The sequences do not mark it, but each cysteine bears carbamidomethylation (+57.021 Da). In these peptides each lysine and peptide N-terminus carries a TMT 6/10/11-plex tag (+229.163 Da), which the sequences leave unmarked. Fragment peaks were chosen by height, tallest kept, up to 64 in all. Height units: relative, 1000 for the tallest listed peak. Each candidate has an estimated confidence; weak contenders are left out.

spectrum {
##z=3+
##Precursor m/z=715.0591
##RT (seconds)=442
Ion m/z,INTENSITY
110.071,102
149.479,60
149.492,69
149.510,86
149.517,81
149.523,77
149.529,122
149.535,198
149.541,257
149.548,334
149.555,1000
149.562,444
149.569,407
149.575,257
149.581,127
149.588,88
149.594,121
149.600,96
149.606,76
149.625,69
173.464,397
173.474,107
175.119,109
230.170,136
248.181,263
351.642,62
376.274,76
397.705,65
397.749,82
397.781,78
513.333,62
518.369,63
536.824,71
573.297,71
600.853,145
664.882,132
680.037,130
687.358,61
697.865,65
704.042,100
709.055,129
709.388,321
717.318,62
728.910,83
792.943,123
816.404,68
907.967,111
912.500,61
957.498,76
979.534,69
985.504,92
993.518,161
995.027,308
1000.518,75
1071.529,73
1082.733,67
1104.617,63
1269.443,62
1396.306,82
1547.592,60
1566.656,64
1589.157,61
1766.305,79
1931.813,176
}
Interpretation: VKEQEQQQQQQQR (98%)
PTMs: only the fixed ones | Formula: C83[13C]8H153N27[15N]2O30 | Monoisotopic mass: 2142.1547 Da | Precursor mass error: +0.3 ppm | Bonds covered: 7 of 12 | Precursor neutral mass: 2142.155 Da | Order taken from the database: K2-E5
Explained peaks:
175.119,y1
230.170,intact tag
536.824,b5++
600.853,b6++
664.882,b7++
687.358,y5
709.055,p-H2O+++
709.388,p-NH3+++
728.910,b8++
792.943,b9++
907.967,y12++
1071.529,y8

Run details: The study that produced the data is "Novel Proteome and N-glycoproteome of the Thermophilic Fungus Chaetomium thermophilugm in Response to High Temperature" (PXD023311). Species sampled: Thermochaetoides thermophila. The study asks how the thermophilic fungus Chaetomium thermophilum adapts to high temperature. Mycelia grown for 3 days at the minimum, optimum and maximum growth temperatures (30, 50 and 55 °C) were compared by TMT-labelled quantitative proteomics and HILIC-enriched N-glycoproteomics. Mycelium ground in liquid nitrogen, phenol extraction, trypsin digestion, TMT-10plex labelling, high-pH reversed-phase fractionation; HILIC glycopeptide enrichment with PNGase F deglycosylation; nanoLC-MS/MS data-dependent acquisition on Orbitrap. The protein sample was treated with trypsin for digestion. Peptides were fragmented with HCD and the spectra were recorded on Q Exactive Plus.